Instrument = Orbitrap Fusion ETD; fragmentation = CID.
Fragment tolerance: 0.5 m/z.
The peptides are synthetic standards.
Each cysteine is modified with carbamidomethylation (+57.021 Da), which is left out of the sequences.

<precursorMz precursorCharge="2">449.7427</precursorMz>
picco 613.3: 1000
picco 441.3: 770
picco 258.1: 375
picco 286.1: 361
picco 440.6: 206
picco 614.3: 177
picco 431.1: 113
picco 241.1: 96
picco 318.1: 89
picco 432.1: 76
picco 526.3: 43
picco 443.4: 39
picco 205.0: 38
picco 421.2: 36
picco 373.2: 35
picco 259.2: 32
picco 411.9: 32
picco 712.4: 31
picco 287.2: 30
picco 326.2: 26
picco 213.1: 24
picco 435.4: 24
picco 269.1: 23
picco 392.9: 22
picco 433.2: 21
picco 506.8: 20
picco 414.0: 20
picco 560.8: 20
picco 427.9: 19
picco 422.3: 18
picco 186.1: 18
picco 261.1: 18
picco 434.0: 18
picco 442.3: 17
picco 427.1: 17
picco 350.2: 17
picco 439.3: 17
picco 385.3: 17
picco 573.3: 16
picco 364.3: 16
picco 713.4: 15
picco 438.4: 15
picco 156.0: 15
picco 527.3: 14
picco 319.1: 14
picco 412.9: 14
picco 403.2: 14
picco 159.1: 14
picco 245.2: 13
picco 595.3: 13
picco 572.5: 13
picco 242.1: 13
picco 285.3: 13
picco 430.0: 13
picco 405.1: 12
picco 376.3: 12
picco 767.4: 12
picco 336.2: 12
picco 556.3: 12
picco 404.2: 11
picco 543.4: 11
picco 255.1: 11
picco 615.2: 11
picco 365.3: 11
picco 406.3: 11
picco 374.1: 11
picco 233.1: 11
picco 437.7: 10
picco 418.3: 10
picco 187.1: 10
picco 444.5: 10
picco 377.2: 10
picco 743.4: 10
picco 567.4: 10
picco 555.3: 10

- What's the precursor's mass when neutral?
  897.471 Da = 2 × (m/z − 1.00728).

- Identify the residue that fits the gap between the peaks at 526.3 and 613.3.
  The residue mass of serine (S) is 87.0, which matches the gap of 87.0.

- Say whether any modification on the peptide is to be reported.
  None to report.

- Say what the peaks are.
  326.2 y3 +AVH | 526.3 y5 +SL | 613.3 y6 +S | 712.4 y7 +V | 286.1 b2 +WV | 373.2 b3 +S | 421.2 y4-18 | 269.1 b2-17 | 258.1 a2 | 440.6 parent-18^2+ | 374.1 b3 isotope | 527.3 y5 isotope | 614.3 y6 isotope | 713.4 y7 isotope

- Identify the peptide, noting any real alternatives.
    WVSSLAVH	0.99

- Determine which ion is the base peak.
  m/z 613.3 is labelled y6, which refers to the last 6 residues (SSLAVH), charge 1+.

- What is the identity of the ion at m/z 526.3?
  The peak at m/z 526.3 is y5: the last 5 residues (SLAVH), charge 1+.

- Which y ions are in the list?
  y3, y5, y6 and y7.

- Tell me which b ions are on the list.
  b2 and b3.